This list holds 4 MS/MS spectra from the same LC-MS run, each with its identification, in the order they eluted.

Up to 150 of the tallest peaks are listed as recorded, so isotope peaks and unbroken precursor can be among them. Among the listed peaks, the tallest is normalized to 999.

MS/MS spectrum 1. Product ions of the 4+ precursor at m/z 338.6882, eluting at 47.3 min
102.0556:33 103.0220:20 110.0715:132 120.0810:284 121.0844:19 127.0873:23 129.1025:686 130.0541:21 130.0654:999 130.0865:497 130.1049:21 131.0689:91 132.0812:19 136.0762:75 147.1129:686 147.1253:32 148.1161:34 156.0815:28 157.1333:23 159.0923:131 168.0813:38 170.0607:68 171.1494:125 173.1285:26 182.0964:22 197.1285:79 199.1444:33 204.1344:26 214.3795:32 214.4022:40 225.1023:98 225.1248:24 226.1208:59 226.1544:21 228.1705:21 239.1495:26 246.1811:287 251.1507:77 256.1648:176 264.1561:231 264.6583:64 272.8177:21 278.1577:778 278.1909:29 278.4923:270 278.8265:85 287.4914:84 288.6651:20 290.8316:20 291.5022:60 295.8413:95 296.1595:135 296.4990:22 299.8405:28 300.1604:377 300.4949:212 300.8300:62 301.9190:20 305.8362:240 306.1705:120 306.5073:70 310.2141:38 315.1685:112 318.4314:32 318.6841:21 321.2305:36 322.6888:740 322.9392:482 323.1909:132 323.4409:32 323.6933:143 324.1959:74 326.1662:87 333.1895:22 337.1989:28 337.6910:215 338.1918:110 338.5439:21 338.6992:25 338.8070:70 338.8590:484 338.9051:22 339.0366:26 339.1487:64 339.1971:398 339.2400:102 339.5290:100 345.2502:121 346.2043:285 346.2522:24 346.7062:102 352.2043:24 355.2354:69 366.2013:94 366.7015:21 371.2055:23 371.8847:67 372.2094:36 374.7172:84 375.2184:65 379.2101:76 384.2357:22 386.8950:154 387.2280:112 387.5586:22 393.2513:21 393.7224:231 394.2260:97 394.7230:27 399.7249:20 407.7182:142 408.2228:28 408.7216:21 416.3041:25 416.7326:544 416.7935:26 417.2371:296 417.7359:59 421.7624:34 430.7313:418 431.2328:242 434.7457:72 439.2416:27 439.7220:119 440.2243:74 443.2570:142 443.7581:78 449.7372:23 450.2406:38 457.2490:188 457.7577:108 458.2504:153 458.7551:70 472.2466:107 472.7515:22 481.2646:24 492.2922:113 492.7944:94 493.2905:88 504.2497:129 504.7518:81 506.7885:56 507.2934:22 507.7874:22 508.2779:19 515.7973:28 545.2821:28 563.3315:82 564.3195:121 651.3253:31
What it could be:
#1 VRDRFWM[Oxidation]VVK [firm]
Fragment matches:
322.6888	parent-CH4SO 4+
129.1025	y1-H2O
147.1129	y1
130.0865	y1-NH3
322.9392	parent-CH4SO 4+ M+1
430.7313	b6 2+
246.1811	y2
120.0810	b2-NH3 2+
431.2328	b6 2+ M+1
264.1561	b4 2+
323.1909	parent-CH4SO 4+ M+2
159.0923	immonium W
504.2497	b7 2+
345.2502	y3
492.2922	y4
287.4914	b6 3+
504.7518	b7 2+ M+1
264.6583	b4 2+ M+1
148.1161	y1 M+1
323.4409	parent-CH4SO 4+ M+3
173.1285	y3 2+
239.1495	b2-NH3
346.2522	y3 M+1
371.2055	b3
228.1705	y2-H2O

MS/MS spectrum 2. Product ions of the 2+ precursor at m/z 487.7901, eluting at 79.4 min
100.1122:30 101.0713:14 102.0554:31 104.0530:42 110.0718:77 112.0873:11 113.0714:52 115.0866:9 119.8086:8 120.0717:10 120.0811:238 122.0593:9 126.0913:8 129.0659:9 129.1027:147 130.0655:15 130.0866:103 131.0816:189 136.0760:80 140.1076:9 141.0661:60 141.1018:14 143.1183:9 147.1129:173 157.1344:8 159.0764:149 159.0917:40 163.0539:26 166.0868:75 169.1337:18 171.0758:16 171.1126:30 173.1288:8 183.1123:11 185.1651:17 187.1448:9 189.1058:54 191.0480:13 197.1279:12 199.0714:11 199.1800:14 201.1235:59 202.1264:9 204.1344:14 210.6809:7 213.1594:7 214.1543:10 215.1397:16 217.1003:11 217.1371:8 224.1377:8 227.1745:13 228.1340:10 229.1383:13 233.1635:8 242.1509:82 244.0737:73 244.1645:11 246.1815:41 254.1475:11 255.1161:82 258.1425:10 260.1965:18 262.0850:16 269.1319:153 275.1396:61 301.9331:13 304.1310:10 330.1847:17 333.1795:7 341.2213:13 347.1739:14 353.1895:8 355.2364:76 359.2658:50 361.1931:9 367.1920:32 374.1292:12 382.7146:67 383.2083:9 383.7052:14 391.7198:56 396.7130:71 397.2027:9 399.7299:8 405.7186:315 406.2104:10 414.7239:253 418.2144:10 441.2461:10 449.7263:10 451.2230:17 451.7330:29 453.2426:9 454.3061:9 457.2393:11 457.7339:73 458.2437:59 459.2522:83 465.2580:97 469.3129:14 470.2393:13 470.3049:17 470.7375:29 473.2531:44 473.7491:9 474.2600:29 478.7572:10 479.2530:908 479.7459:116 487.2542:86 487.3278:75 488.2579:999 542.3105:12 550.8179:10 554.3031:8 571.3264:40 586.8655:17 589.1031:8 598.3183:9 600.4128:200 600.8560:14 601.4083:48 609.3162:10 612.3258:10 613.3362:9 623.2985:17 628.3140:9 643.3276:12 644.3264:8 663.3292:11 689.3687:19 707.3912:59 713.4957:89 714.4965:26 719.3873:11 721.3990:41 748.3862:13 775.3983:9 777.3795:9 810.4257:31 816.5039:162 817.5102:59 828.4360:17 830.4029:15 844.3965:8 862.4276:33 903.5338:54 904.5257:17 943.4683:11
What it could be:
#1 ASCILQLVK [firm]
Fragment matches:
600.4128	y5
131.0816	a2
147.1129	y1
816.5039	y7
159.0764	b2
129.1027	y1-H2O
130.0866	y1-NH3
713.4957	y6
355.2364	ILQ internal
244.0737	b3-H2O
141.0661	b2-H2O
817.5102	y7 M+1
458.2437	CILQ internal
903.5338	y8
359.2658	y3
246.1815	y2
714.4965	y6 M+1
330.1847	CIL internal
262.0850	b3
101.0713	immonium Q
469.3129	y4-H2O
341.2213	QLV internal
470.2393	b5-H2O
244.1645	y4 2+
304.1310	SCI internal
454.3061	LQLV internal

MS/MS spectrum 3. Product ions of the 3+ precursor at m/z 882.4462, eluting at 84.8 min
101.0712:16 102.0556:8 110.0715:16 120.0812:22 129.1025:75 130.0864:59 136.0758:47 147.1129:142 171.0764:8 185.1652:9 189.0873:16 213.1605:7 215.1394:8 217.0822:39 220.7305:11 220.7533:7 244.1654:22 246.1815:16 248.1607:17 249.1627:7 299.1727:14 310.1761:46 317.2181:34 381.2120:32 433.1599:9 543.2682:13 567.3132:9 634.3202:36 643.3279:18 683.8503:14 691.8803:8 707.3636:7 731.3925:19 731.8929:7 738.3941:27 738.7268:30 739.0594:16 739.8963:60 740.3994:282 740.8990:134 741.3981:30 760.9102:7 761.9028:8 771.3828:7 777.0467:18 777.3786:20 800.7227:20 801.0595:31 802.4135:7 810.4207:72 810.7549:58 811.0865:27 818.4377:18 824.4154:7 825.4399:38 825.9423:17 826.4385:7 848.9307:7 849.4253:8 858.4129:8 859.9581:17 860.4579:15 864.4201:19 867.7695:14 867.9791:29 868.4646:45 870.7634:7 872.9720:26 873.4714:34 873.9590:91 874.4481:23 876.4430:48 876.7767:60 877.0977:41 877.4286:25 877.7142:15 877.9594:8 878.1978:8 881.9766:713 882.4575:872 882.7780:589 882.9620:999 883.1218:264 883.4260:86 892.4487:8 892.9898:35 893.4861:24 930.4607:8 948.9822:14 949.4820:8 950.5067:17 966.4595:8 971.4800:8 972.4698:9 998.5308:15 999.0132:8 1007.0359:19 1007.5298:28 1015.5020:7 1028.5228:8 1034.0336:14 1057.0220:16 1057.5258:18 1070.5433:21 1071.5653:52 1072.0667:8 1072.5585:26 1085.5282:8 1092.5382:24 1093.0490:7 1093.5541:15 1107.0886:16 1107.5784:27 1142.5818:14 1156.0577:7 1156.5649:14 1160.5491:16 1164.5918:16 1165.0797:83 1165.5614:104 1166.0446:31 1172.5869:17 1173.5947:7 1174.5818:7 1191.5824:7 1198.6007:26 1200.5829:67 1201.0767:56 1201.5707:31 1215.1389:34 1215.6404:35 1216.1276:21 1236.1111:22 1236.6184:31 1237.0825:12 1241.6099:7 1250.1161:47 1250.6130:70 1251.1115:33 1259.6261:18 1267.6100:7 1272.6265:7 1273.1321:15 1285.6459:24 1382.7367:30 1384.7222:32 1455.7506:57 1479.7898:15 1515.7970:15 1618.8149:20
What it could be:
#1 TDTDAELDLVSRLSREHGAFDAVK [good]
Fragment matches:
147.1129	y1
1165.0797	b21 2+
129.1025	y1-H2O
810.4207	y22 3+
1250.6130	b23 2+ M+1
1200.5829	b22 2+
876.7767	parent-H2O 3+ M+1
130.0864	y1-NH3
810.7549	y22 3+ M+1
1201.0767	b22 2+ M+1
1071.5653	y19 2+
876.4430	parent-H2O 3+
1250.1161	b23 2+
217.0822	b2
892.9898	y16 2+
1215.6404	y22 2+ M+1
317.2181	y3
1215.1389	y22 2+
1251.1115	b23 2+ M+2
1201.5707	b22 2+ M+2
1007.5298	y18 2+ M+1
811.0865	y22 3+ M+2
1198.6007	y11-H2O
893.4861	y16 2+ M+1
120.0812	immonium F
1007.0359	y18 2+
950.5067	y17 2+
1164.5918	y21 2+
1160.5491	b11
110.0715	immonium H
246.1815	y2
1107.0886	y20 2+
189.0873	a2
998.5308	y18-NH3 2+
1273.1321	y23 2+ M+1
1156.5649	b21-NH3 2+
433.1599	b4
102.0556	immonium E
892.4487	b16-H2O 2+
1072.0667	y19 2+ M+1
1156.0577	b21-H2O 2+
1272.6265	y23 2+
707.3636	y7
1241.6099	b23-NH3 2+
1191.5824	b22-H2O 2+

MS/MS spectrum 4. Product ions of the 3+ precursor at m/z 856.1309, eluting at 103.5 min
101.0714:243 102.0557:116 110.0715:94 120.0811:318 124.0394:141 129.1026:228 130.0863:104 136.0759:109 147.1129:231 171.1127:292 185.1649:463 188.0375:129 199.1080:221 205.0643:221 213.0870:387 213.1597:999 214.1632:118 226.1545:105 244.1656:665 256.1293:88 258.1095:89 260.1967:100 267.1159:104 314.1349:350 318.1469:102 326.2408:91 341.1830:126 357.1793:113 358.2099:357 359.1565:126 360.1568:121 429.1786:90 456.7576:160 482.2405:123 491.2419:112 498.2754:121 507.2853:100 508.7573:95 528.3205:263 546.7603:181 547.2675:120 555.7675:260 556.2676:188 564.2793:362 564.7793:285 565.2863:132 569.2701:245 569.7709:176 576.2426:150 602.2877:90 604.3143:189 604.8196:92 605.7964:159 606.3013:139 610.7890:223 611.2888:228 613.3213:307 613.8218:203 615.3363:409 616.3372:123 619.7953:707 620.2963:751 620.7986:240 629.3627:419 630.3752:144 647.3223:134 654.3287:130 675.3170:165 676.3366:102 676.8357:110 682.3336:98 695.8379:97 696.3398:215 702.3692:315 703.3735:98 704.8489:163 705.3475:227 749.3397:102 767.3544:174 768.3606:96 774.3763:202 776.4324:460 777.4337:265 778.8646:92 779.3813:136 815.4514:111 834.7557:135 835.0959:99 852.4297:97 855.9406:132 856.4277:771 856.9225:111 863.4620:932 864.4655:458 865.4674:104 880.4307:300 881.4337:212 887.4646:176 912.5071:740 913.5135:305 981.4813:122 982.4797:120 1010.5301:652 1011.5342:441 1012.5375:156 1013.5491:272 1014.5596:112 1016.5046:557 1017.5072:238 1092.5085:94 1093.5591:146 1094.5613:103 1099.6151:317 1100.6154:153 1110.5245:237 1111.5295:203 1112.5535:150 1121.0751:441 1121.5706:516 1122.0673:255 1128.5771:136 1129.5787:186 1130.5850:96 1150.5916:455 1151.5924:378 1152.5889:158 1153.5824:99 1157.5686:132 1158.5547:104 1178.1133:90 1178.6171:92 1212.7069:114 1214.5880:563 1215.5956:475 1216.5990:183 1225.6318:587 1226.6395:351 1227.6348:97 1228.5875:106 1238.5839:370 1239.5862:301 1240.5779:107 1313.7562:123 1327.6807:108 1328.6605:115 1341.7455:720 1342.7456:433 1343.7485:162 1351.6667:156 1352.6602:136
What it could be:
#1 VLIPERYIDLEPDTPLSPEELK [firm]
Fragment matches:
213.1597	b2
912.5071	y8
1341.7455	b11
1225.6318	y11
1121.5706	y19 2+ M+1
185.1649	a2
1121.0751	y19 2+
1342.7456	b11 M+1
615.3363	y5
1226.6395	y11 M+1
314.1349	PDT internal
1099.6151	b9
702.3692	y6
613.3213	y11 2+
913.5135	y8 M+1
1013.5491	y9
1122.0673	y19 2+ M+2
147.1129	y1
129.1026	y1-H2O
613.8218	y11 2+ M+1
774.3763	PERYID internal
604.3143	y11-H2O 2+
1129.5787	y10 M+1
1343.7485	b11 M+2
456.7576	y8 2+
1100.6154	b9 M+1
1112.5535	y19-NH3 2+
1128.5771	y10
1313.7562	a11
616.3372	y5 M+1
498.2754	y9-H2O 2+
214.1632	b2 M+1
102.0557	immonium E
1212.7069	b10
1014.5596	y9 M+1
815.4514	y7
136.0759	immonium Y
130.0863	y1-NH3
260.1967	y2
507.2853	y9 2+
703.3735	y6 M+1
1227.6348	y11 M+2
1130.5850	y10 M+2
604.8196	y11-H2O 2+ M+1
326.2408	b3

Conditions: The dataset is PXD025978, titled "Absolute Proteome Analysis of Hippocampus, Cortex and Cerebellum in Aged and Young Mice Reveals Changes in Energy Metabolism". The sample originates from Mus musculus. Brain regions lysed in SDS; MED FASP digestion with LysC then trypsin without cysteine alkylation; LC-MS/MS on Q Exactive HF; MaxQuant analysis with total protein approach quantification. Recorded for this sample: strain: C57BL/10J; extract: SDS lysate, MED FASP LysC and trypsin digest. The proteins were cleaved with trypsin. The peptide ions were fragmented by HCD; the mass spectrometer was Q Exactive HF.